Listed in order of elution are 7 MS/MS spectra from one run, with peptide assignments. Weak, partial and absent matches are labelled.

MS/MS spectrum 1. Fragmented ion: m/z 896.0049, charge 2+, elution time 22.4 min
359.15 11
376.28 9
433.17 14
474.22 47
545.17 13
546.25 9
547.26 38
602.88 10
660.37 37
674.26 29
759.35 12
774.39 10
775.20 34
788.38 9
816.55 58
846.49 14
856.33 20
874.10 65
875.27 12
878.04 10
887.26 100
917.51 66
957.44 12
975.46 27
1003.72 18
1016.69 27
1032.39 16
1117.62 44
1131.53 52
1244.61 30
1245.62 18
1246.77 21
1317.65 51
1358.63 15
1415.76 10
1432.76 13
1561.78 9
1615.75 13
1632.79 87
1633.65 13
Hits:
1. [TMT6plex]-EDAETVTGVINGK[TMT6plex], very strong
Monoisotopic mass: 1789.9827 Da
Share of listed intensity explained: 75%
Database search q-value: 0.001
Peak labels: 376.28 y1 | 433.17 y2 | 547.26 y3 | 660.37 y4 | 759.35 y5 | 816.55 y6 | 917.51 y7 | 1016.69 y8 | 1117.62 y9 | 1246.77 y10 | 1317.65 y11 | 1432.76 y12 | 359.15 b1 | 474.22 b2 | 545.17 b3 | 674.26 b4 | 775.20 b5 | 975.46 b7 | 1032.39 b8 | 1131.53 b9 | 1244.61 b10 | 1358.63 b11 | 1415.76 b12 | 856.33 b6-18 | 957.44 b7-18 | 887.26 precursor-18^2 | 1245.62 b10+i

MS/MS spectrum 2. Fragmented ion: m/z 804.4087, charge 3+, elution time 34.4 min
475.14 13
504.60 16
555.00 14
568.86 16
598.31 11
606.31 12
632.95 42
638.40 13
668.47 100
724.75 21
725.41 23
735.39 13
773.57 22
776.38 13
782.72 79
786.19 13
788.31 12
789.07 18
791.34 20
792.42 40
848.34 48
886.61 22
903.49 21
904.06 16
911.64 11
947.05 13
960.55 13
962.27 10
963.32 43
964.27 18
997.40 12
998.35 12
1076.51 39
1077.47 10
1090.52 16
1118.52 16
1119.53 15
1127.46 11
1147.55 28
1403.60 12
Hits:
1. [TMT6plex]-LAIAHSADQQALN[Deamidated]GGQMGWGR, very strong
Monoisotopic mass: 2410.2015 Da
Share of listed intensity explained: 68%
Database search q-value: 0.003
Peak labels: 475.14 y4 | 606.31 y5 | 791.34 y7 | 848.34 y8 | 963.32 y9 | 1076.51 y10 | 1147.55 y11 | 638.40 y12^2 | 1403.60 y13 | 598.31 b4 | 735.39 b5 | 568.86 b9^2 | 632.95 b10^2 | 668.47 b11^2 | 724.75 b12^2 | 782.72 b13^2 | 903.49 b16^2 | 997.40 b18^2 | 1090.52 b19^2 | 773.57 b13-18^2 | 964.27 y9+i | 1077.47 y10+i

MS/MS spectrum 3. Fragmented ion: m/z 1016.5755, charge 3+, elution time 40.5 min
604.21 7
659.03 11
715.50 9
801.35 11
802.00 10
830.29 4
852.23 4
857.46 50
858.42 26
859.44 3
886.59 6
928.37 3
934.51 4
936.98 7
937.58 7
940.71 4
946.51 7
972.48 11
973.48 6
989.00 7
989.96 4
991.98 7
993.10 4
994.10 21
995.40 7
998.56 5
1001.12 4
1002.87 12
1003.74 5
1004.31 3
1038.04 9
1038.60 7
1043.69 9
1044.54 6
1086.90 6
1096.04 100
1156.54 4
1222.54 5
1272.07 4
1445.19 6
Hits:
1. [TMT6plex]-K[TMT6plex]IAAGDTSNLGDTSTLADPGVVEK[TMT6plex] selected as M+1, weak
2. [TMT6plex]-K[TMT6plex]IAAGDTSN[Deamidated]LGDTSTLADPGVVEK[TMT6plex], weak
Peak labels, taking the likeliest candidate: 604.21 y3 | 857.46 y6 | 972.48 y7 | 1043.69 y8 | 1156.54 y9 | 659.03 b9^2 | 715.50 b10^2 | 801.35 b12^2 | 1002.87 b16^2 | 1038.04 b17^2 | 1096.04 b18^2 | 936.98 b15-18^2 | 858.42 y6+i | 973.48 y7+i | 1044.54 y8+i

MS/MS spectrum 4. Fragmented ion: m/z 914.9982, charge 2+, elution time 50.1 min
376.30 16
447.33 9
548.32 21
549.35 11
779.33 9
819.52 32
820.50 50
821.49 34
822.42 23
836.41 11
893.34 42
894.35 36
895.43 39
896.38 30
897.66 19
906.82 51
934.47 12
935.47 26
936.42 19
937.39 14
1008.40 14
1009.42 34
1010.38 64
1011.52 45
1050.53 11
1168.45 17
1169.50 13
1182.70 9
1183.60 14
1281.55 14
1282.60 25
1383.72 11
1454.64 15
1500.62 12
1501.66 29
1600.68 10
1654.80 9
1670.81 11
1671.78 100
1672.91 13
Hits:
1. [TMT6plex]-VGNFMDDSAITAK[TMT6plex] selected as M+2, moderate
2. [TMT6plex]-VGN[Deamidated]FMDDSAITAK[TMT6plex] selected as M+1, very weak
Peak labels, taking the likeliest candidate: 376.30 y1 | 447.33 y2 | 548.32 y3 | 819.52 y6 | 934.47 y7 | 893.34 b6 | 1008.40 b7

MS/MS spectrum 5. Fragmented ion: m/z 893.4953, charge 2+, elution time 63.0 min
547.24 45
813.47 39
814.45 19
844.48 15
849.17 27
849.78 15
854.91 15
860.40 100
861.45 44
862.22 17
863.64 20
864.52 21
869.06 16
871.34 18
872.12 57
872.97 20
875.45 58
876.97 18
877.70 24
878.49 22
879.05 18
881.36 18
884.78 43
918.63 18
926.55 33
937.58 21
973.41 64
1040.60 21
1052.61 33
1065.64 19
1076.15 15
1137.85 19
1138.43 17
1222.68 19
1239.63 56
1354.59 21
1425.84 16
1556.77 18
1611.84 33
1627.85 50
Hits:
1. [TMT6plex]-MAN[Deamidated]QANIPVITLDR, very strong
Monoisotopic mass: 1784.9658 Da
Share of listed intensity explained: 50%
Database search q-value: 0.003
Peak labels: 813.47 y7 | 926.55 y8 | 1040.60 y9 | 1239.63 y11 | 1354.59 y12 | 1425.84 y13 | 547.24 b3 | 860.40 b6 | 973.41 b7 | 1611.84 b13 | 1222.68 y11-17 | 1052.61 b8-18 | 884.78 precursor-18^2 | 814.45 y7+i | 861.45 b6+i

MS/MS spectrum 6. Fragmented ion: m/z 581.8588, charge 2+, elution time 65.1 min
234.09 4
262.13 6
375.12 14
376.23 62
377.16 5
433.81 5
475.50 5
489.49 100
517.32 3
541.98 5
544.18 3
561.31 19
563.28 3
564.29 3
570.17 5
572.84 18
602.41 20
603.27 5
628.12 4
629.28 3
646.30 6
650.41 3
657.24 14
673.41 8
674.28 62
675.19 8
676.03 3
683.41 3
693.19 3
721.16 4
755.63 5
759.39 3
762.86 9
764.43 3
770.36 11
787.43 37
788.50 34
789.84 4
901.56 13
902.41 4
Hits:
1. NFIDAIIK[TMT6plex], very strong
Monoisotopic mass: 1161.6960 Da
Share of listed intensity explained: 86%
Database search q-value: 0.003
Peak labels: 376.23 y1 | 489.49 y2 | 602.41 y3 | 673.41 y4 | 788.50 y5 | 901.56 y6 | 262.13 b2 | 375.12 b3 | 561.31 b5 | 674.28 b6 | 787.43 b7 | 544.18 b5-17 | 657.24 b6-17 | 770.36 b7-17 | 234.09 a2 | 646.30 a6 | 759.39 a7 | 572.84 precursor-18^2 | 377.16 y1+i | 603.27 y3+i | 675.19 b6+i | 902.41 y6+i

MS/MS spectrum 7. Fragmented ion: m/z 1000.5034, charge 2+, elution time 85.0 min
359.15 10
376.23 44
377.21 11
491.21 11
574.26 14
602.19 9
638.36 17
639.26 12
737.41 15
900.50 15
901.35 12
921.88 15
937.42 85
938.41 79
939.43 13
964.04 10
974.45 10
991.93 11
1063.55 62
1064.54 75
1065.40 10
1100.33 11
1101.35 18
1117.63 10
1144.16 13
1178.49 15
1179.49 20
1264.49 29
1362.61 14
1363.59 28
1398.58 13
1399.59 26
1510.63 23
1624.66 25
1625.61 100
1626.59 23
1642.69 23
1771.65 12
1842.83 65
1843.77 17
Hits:
1. [TMT6plex]-EGWGYDYYVFDK[TMT6plex], very strong
Monoisotopic mass: 1998.9769 Da
Share of listed intensity explained: 36%
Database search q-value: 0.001
Peak labels: 376.23 y1 | 491.21 y2 | 638.36 y3 | 737.41 y4 | 900.50 y5 | 1063.55 y6 | 1178.49 y7 | 1398.58 y9 | 359.15 b1 | 602.19 b3 | 937.42 b6 | 1100.33 b7 | 1362.61 b9 | 1624.66 b11 | 574.26 a3 | 377.21 y1+i

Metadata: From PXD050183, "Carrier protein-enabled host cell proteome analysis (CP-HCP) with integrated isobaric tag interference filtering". organism=Escherichia coli. The study tests how a high-abundance recombinant protein (BSA) interferes with quantification of E. coli host cell proteins in TMT-multiplexed carrier-proteome experiments. It compares MS2 and MS3 (SPS with real-time search) acquisition methods and introduces an interference detection channel to flag co-isolation and co-fragmentation. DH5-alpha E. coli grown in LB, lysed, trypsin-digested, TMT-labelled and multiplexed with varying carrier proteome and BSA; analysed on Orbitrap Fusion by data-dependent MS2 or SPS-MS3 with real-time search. Sample conditions: strain: DH5-alpha; material: cell lysate digest; medium: LB broth. The digestion used trypsin. The spectra come from Orbitrap Fusion, and fragmentation was by CID. The fragment scans are low resolution (about ±0.5 m/z).